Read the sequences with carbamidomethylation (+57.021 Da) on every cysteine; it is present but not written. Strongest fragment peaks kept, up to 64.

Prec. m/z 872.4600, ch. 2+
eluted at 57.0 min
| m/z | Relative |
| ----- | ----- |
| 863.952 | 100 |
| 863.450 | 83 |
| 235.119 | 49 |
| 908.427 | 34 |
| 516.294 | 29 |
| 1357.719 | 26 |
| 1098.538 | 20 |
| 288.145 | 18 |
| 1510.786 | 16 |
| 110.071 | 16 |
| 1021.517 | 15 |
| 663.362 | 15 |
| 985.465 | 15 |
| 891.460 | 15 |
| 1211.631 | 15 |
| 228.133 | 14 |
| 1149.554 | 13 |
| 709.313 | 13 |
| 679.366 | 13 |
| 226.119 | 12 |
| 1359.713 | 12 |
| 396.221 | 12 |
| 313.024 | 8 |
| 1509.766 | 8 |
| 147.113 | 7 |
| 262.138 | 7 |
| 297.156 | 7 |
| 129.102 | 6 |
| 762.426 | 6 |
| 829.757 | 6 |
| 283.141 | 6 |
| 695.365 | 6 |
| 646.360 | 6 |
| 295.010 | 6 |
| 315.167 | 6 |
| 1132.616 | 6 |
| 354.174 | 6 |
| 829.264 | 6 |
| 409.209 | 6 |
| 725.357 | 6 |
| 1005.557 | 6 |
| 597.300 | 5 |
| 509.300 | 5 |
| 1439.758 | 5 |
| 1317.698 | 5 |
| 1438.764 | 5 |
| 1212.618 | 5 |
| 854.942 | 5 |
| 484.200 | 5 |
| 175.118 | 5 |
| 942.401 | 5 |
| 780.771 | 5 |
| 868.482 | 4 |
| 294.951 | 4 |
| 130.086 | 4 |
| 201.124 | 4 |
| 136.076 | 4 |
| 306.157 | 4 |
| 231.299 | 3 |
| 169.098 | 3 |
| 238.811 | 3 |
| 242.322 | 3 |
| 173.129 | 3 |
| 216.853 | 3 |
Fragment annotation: 863.952 -> p-NH3 2+, 863.450 -> p-H2O 2+, 235.119 -> b2, 1098.538 -> y9, 288.145 -> b3-H2O, 110.071 -> imm. H, 985.465 -> y8, 1211.631 -> y10, 228.133 -> int NL, 709.313 -> y6, 1509.766 -> y13, 147.113 -> y1, 262.138 -> y2, 129.102 -> y1-H2O, 283.141 -> int PAN, 646.360 -> b6, 409.209 -> y3, 509.300 -> b9-H2O 2+, 1439.758 -> y12 13C, 1317.698 -> b12-H2O, 1438.764 -> y12, 130.086 -> y1-NH3, 136.076 -> imm. Y, 306.157 -> b3, 169.098 -> int PA
Assignment: HPANLILIYGNEFDK (99%)
Mods: none
Formula: C81H122N20O23
Calculated monoisotopic mass: 1742.8992 Da
Matched intensity: 55%
Bonds covered: 9 of 14

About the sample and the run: Species sampled: Homo sapiens. Proteins were digested with trypsin. The method of fragmentation was HCD.